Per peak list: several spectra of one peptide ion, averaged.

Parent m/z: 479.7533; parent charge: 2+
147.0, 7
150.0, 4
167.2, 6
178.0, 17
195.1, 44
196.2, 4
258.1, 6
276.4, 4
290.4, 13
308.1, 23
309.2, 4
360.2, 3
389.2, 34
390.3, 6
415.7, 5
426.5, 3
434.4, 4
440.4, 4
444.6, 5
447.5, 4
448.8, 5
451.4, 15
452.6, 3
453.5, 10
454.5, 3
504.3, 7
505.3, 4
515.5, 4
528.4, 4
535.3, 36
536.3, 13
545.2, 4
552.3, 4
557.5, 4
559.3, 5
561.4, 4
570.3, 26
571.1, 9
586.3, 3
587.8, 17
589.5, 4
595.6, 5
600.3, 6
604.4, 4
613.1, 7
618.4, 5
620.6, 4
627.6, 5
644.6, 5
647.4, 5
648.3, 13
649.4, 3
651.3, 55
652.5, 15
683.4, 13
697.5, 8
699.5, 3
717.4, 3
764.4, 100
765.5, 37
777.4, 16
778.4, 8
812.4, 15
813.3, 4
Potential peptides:
* GHLFDIEK - 99%
Formula: C44H67N11O13; Theoretical neutral mass: 957.4920 Da; Protein: MYG1 protein C694.04c (SPAC694.04c, Q9P7T6); Taxon: Schizosaccharomyces pombe
Assignments: 195.1 b2; 258.1 y2-H2O; 308.1 b3; 389.2 y3; 390.3 y3 isotope; 451.4 y7²⁺; 504.3 y4; 552.3 b5-H2O; 570.3 b5; 651.3 y5; 683.4 b6; 764.4 y6; 765.5 y6 isotope; 812.4 b7; 813.3 b7 isotope

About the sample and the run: Species: Schizosaccharomyces pombe. These are CID spectra. Expect fragment mass errors of up to 0.5 m/z.